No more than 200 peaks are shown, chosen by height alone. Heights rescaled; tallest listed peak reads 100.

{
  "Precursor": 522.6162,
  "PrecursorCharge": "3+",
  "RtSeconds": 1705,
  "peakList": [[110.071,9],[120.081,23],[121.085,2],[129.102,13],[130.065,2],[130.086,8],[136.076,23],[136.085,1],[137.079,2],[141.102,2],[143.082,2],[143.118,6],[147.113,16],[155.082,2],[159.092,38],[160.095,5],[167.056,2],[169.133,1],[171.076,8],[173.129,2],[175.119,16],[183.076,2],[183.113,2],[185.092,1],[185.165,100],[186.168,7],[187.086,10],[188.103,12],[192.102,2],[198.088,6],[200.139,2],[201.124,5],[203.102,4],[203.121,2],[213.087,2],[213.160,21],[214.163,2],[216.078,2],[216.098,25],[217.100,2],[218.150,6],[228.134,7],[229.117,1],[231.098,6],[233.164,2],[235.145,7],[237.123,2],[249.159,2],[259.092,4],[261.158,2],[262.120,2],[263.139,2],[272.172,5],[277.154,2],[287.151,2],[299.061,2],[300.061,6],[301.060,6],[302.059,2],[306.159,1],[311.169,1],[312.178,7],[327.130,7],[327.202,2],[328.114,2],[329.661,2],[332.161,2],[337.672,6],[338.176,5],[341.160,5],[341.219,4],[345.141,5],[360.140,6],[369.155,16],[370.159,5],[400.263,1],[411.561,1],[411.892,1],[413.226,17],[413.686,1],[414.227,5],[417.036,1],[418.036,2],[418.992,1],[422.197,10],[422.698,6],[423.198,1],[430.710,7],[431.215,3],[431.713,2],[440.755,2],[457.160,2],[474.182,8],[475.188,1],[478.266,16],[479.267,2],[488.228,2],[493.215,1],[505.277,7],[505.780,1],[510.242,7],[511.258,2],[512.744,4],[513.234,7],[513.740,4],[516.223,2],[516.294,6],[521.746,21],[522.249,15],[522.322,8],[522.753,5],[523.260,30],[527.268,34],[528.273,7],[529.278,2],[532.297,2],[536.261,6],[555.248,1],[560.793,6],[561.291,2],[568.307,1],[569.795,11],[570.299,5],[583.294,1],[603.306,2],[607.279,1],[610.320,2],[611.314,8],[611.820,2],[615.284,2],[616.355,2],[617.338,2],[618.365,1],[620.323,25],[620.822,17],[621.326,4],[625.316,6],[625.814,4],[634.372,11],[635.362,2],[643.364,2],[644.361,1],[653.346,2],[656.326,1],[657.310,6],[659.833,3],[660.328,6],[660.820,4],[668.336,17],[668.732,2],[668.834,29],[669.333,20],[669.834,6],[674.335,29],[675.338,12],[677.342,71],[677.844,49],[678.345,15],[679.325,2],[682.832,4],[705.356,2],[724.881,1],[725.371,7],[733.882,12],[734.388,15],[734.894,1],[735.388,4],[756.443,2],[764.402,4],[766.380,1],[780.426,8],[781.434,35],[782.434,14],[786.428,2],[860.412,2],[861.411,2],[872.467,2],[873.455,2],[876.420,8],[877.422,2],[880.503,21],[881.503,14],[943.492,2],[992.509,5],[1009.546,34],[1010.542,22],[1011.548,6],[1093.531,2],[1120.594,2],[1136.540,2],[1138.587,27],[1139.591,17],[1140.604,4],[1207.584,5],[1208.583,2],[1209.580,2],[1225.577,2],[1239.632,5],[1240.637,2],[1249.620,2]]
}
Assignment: VINTEEVFRPYAK 99%
Modified residues: none | Chemical formula: C72H112N18O21 | Error: +1.2 ppm | Taxon: Homo sapiens | Measured neutral mass: 1564.827 Da | Order not fixed by the main ion series: P10-Y11
What each peak is: 147.113 [y_1 +K], 218.150 [y_2 +A], 478.266 [y_4 +PY], 634.372 [y_5 +R], 781.434 [y_6 +F], 880.503 [y_7 +V], 440.755 [y_7 2+], 1009.546 [y_8 +E], 505.277 [y_8 2+], 1138.587 [y_9 +E], 569.795 [y_9 2+], 1239.632 [y_10 +T], 620.323 [y_10 2+], 677.342 [y_11 2+ +N], 733.882 [y_12 2+ +I], 213.160 [b_2 +VI], 327.202 [b_3 +N], 129.102 [y_1-H2O], 130.086 [y_1-NH3], 200.139 [y_2-H2O], 201.124 [y_2-NH3], 617.338 [y_5-NH3], 764.402 [y_6-NH3], 560.793 [y_9-H2O 2+], 611.314 [y_10-H2O 2+], 668.834 [y_11-NH3 2+], 724.881 [y_12-H2O 2+], 725.371 [y_12-NH3 2+], 185.165 [a_2], 188.103 [int NT-CO], 198.088 [int NT-H2O], 203.102 [int TE-CO], 213.087 [int TE-H2O], 216.098 [int NT], 228.134 [int IN], 229.117 [int EV], 231.098 [int TE], 259.092 [int EE], 327.130 [int NTE-H2O], 332.161 [int PYA], 345.141 [int NTE], 360.140 [int TEE], 474.182 [int NTEE], 120.081 [imm. F], 136.076 [imm. Y], 121.085 [imm. F 13C], 137.079 [imm. Y 13C], 186.168 [a_2 13C], 214.163 [b_2 13C], 217.100 [int NT 13C], 475.188 [int NTEE 13C], 479.267 [y_4 13C], 505.780 [y_8 2+ 13C], 561.291 [y_9-H2O 2+ 13C], 570.299 [y_9 2+ 13C], 611.820 [y_10-H2O 2+ 13C], 620.822 [y_10 2+ 13C], 621.326 [y_10 2+ 13C2], 669.333 [y_11-NH3 2+ 13C], 669.834 [y_11-NH3 2+ 13C2], 677.844 [y_11 2+ 13C], 678.345 [y_11 2+ 13C2], 734.388 [y_12 2+ 13C], 734.894 [y_12 2+ 13C2], 782.434 [y_6 13C], 881.503 [y_7 13C], 1010.542 [y_8 13C], 1011.548 [y_8 13C2], 1139.591 [y_9 13C], 1140.604 [y_9 13C2], 1240.637 [y_10 13C]

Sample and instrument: The sample analysed here came from Homo sapiens. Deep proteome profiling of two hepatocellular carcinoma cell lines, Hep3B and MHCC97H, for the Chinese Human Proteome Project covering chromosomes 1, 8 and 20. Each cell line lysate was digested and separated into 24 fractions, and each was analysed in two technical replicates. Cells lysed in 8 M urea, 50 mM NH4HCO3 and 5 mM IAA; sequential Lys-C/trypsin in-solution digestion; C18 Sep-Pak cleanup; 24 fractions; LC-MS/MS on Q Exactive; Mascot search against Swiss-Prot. Recorded for this sample: run type: fraction series; strain: Hep3B; material: cells; health: hepatocellular carcinoma; method: Q Exactive, data-dependent LC-MS/MS; fraction: fraction 11. Fragmentation type: HCD.